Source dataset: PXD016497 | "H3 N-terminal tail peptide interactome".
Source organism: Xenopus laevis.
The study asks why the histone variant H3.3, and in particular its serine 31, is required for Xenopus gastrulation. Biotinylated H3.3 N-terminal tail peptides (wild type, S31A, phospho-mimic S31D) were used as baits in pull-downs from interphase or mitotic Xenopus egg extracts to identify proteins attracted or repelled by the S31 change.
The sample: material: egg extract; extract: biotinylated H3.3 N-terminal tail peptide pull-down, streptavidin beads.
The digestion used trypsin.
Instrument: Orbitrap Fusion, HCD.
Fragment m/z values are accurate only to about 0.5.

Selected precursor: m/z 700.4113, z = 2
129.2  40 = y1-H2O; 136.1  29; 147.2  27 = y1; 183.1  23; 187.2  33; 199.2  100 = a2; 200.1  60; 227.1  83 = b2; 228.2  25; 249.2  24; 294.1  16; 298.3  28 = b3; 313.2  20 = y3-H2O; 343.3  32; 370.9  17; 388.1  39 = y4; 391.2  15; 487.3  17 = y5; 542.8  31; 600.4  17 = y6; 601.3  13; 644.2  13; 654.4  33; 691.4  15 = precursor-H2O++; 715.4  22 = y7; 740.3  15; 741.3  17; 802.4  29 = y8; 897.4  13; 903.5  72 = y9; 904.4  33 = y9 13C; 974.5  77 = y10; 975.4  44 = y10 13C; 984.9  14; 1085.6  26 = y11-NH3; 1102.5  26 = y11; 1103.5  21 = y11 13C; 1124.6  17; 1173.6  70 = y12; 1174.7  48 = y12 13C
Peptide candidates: {"ILAQATSDLVGAIK": "99%"}
Chemical formula: C62H110N16O20 | Calculated mass: 1398.8082 Da | Matched intensity: 66% | Backbone bonds with an ion: 10 of 13 | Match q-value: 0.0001